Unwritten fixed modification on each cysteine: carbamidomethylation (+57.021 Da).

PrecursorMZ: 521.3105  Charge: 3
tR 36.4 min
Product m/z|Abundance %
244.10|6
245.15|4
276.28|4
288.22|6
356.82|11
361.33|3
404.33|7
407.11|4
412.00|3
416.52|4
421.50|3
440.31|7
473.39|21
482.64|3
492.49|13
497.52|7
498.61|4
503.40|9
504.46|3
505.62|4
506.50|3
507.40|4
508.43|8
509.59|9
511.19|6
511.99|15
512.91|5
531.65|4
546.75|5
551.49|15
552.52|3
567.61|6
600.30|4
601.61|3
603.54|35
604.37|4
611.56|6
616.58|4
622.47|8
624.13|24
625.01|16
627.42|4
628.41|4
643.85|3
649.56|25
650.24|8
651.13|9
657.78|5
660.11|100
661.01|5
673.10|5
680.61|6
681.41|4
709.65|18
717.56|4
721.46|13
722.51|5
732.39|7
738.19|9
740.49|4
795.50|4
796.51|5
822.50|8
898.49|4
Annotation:
mz,ion
244.10,b3
404.33,y3
473.39,y12^3
492.49,y13^3
551.49,y4
552.52,y4 iso1
603.54,y10^2
627.42,b6
651.13,y11-H2O^2
660.11,y11^2
709.65,y12^2
721.46,y6
722.51,y6 iso1
738.19,y13^2
740.49,b7
822.50,y7
898.49,b9
Assignment: SGVLNRITGLFTKR (almost certain, 99%)
Modified residues: none
Formula: C69H120N22O19
Monoisotopic mass: 1560.9100 Da
Intensity explained: 48%
Protein match: Acetolactate synthase small subunit (ilvH, P37252)
Position in protein: 13-26
Species: Bacillus subtilis
Precursor neutral mass: 1560.910 Da

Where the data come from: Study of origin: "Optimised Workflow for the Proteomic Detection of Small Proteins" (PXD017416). The analysed material came from Bacillus subtilis subsp. subtilis str. 168. Recorded for this sample: strain: 168 trp+; material: cells (intracellular proteins); extract: Arg-C digest; method: LTQ Orbitrap Elite, CID. Fragmentation = CID. MS2 resolution: low (0.5 m/z tolerance).